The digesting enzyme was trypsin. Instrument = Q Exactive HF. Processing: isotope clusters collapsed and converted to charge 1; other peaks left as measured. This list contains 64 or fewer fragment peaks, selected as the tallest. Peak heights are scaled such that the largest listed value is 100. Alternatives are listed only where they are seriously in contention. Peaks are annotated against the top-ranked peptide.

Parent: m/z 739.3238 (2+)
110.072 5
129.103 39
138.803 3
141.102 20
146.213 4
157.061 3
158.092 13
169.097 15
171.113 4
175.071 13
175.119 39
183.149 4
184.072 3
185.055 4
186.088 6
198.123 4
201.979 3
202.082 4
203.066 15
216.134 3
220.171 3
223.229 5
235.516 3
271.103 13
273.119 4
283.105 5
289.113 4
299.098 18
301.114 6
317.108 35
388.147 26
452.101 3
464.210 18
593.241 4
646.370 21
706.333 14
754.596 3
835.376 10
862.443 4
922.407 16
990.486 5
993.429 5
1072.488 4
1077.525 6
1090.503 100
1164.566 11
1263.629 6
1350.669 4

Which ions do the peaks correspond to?
ion	m/z
internal AP-CO	141.102
y1-NH3	158.092
internal AP	169.097
a2	175.071
y1	175.119
internal SN-H2O	184.072
b2-H2O	185.055
internal NA	186.088
internal SN	202.082
b2	203.066
y2-NH3	273.119
a3	289.113
b3-H2O	299.098
b3	317.108
b4	388.147
y4	464.210
y5	593.241
y6	706.333
y7	835.376
y8	922.407
y9	993.429
y10-H2O	1072.488
y10	1090.503

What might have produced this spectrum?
{"DSNAPASELESSDR": 0.99}

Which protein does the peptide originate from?
26S proteasome regulatory subunit 4 homolog (SMACR_03926, A0A8S8ZW13), residues 97 to 110.